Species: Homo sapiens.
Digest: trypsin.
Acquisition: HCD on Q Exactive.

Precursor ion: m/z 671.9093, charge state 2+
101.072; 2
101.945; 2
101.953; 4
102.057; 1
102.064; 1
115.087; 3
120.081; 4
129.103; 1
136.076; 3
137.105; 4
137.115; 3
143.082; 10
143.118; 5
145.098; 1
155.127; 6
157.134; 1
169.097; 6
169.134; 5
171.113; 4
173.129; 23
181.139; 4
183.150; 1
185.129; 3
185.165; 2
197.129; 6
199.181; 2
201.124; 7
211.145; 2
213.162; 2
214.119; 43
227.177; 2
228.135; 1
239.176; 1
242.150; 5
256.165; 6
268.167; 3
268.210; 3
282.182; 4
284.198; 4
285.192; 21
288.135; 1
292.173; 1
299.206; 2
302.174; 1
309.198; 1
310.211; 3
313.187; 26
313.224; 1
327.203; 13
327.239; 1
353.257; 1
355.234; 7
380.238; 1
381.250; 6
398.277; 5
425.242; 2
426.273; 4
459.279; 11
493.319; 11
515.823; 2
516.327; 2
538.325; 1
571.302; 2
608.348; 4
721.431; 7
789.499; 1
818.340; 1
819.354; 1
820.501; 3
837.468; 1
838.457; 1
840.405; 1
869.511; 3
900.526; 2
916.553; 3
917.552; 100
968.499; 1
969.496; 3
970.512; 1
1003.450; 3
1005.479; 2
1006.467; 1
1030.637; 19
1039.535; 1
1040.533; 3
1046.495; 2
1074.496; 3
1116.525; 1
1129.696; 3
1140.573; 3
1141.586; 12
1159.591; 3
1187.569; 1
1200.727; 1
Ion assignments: y1 = 181.139, y2 = 309.198, y3 = 380.238, y4 = 493.319, y5 = 608.348, y6 = 721.431, y7 = 820.501, y8 = 917.552, y8++ = 459.279, y9 = 1030.637, y9++ = 515.823, y10 = 1129.696, b2 = 143.082, b3 = 214.119, b4 = 313.187, b5 = 426.273, y2-NH3 = 292.173, y8-NH3 = 900.526, a2 = 115.087, a4 = 285.192, a5 = 398.277, int. AV-CO = 143.118, int. LA-CO = 157.134, int. PV-CO = 169.134, int. AV = 171.113, int. LP-CO = 183.150, int. LA = 185.129, int. VL-CO = 185.165, int. PV = 197.129, int. LP = 211.145, int. VL = 213.162, int. AAV = 242.150, int. AVL = 284.198, int. VLP = 310.211, int. AAVL = 355.234, int. AVLP = 381.250, int. PVLD = 425.242, int. PVLDL = 538.325, imm. Q = 101.072, y9++ isotope = 516.327
First choice: AAAVLPVLDLAQR(+6) (99%)
Modifications: a heavy SILAC label on R13 | Calculated mass: 1341.8076 Da | Precursor mass error: -2.6 ppm | Share of listed intensity explained: 68% | Bond coverage: 11 of 12 | Taxon: Homo sapiens | Residues whose order the peaks leave open: none